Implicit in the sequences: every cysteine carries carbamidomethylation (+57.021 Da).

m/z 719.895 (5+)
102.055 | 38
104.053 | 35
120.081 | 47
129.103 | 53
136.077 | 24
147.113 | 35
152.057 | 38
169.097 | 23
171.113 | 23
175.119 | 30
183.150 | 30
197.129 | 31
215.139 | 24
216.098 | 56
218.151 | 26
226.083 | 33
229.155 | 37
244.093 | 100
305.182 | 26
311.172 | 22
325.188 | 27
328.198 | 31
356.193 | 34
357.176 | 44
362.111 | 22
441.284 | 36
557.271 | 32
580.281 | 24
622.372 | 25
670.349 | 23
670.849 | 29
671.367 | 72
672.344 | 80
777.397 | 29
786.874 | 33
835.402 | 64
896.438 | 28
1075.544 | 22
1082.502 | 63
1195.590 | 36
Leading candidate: LGGAGLPGGDDEEDS(ph)DDDMPPLEGEGEADKAEEAK
Certainty: 60%
Next best: other, 40%
Neutral mass: 3594.439 Da
Peaks accounted for:
imm(E)	102.06
imm(M)	104.05
y1-18	129.10
y1	147.11
b2	171.11
y2	218.15
internal GEG-18	226.08
internal GEG	244.09
internal GLPG	325.19
a5	328.20
b5	356.19
y16^3+	557.27
b10-18	777.40
y15^2+	786.87
y16^2+	835.40

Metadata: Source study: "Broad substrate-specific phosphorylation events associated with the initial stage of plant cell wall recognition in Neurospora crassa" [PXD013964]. Sampled organism(s): Neurospora crassa. Recorded for this sample: strain: FGSC 2489; genotype: wild type; medium: Vogel's salts, pre-grown on 2% sucrose; treatment: glucomannodextrins; dose: 2 mM; time: 2 minute; extract: IMAC phosphopeptide enrichment. Peptides were generated by digestion with trypsin. Measurements were performed with Q Exactive as the instrument.